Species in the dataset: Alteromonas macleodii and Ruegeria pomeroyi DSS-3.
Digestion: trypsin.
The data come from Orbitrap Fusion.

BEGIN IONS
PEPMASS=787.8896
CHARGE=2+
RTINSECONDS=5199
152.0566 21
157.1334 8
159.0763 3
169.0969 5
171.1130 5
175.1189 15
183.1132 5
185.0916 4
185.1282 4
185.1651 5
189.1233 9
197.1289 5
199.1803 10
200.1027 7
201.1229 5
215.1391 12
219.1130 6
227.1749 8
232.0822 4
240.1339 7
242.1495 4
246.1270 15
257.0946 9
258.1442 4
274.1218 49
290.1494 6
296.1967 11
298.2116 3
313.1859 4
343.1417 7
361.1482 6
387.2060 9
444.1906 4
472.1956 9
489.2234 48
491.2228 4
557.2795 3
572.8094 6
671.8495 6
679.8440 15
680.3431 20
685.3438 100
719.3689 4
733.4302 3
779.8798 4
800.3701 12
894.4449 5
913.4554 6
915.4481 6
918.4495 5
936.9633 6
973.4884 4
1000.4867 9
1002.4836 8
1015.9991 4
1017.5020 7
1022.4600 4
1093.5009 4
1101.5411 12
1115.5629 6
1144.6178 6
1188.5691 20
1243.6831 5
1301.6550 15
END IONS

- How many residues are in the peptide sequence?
  Length: 14 residues.

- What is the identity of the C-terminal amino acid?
  Arginine, i.e. R.

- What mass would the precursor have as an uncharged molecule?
  1573.765 Da, calculated as (m/z − 1.00728) × 2.

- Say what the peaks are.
  685.3438: y6+, 274.1218: b2+, 489.2234: y4+, 1188.5691: y11+, 246.1270: a2+, 175.1189: y1+, 1301.6550: y12+, 800.3701: y7+, 1101.5411: y10+, 1000.4867: y9+, 472.1956: y4-NH3+, 387.2060: b3+, 913.4554: y8+, 183.1132: int. LS-H2O, 197.1289: int. PV, 201.1229: int. LS, 557.2795: b5-H2O+

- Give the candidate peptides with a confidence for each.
  IC[Carbamidomethyl]LSTSLDPVPC[Carbamidomethyl]GR
Confidence in the match: 99%
Next best: none